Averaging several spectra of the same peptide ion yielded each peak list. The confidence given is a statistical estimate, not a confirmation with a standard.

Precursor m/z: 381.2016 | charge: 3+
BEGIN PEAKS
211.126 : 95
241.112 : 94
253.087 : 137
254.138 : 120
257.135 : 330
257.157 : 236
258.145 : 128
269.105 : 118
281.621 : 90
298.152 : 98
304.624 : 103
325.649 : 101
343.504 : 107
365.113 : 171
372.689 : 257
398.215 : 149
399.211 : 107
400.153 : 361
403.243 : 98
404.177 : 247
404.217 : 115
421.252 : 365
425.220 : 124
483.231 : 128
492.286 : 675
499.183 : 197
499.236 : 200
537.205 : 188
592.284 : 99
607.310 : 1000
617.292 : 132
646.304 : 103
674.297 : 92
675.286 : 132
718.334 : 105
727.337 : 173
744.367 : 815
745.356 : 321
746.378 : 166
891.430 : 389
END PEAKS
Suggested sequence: LHFHDAFVR [99%]
Modifications: none; Formula: C54H76N16O12; Calculated monoisotopic mass: 1140.5829 Da; Bond coverage: 6 of 8; Residues whose order the peaks leave open: F7-R9
Matched peaks: y5+ at 607.310, y6+ at 744.367, y4+ at 492.286, y7+ at 891.430, y3+ at 421.252, internal FHD at 400.153, y6++ at 372.689, y2-NH3+ at 257.157, internal HFHD at 537.205, y6-NH3+ at 727.337, b3+ at 398.215, internal HD at 253.087, y3-NH3+ at 404.217, y8+++ at 343.504, b5++ at 325.649, y3-H2O+ at 403.243, y3++ at 211.126

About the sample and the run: The sample derives from Zea mays. The technique used to fragment the peptides was CID.